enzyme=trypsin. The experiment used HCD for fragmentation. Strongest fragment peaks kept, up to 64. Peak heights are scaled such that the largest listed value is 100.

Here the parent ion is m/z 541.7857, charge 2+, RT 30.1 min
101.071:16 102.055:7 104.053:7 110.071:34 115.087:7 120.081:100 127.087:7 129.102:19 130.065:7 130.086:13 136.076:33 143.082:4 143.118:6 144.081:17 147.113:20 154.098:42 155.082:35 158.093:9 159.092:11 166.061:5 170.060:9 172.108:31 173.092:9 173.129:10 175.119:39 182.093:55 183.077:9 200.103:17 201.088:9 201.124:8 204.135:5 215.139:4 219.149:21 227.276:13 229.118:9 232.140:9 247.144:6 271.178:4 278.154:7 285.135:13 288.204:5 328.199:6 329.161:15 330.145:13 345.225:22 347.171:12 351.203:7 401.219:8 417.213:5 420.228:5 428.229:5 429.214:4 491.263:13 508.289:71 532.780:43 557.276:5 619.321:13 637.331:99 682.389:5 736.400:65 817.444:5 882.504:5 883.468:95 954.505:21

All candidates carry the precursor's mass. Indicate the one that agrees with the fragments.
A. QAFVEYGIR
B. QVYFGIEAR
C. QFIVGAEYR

The peptide is QAFVEYGIR (A). How many b and y ions match? 10 for A, 3 for B and 2 for C.

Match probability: 99%
Peak assignments: a1 at 101.071, imm. E at 102.055, imm. F at 120.081, imm. Y at 136.076, y1-NH3 at 158.093, a2 at 172.108, y1 at 175.119, b2-H2O at 182.093, b2-NH3 at 183.077, b2 at 200.103, VE-CO internal at 201.124, FV-CO internal at 219.149, VE internal at 229.118, FV internal at 247.144, y2-NH3 at 271.178, y2 at 288.204, y3-NH3 at 328.199, b3-H2O at 329.161, b3-NH3 at 330.145, y3 at 345.225, b3 at 347.171, b4-H2O at 428.229, b4-NH3 at 429.214, y4-NH3 at 491.263, y4 at 508.289, precursor-H2O²⁺ at 532.780, b5-H2O at 557.276, y5-H2O at 619.321, y5 at 637.331, y6 at 736.400, y7 at 883.468, y8 at 954.505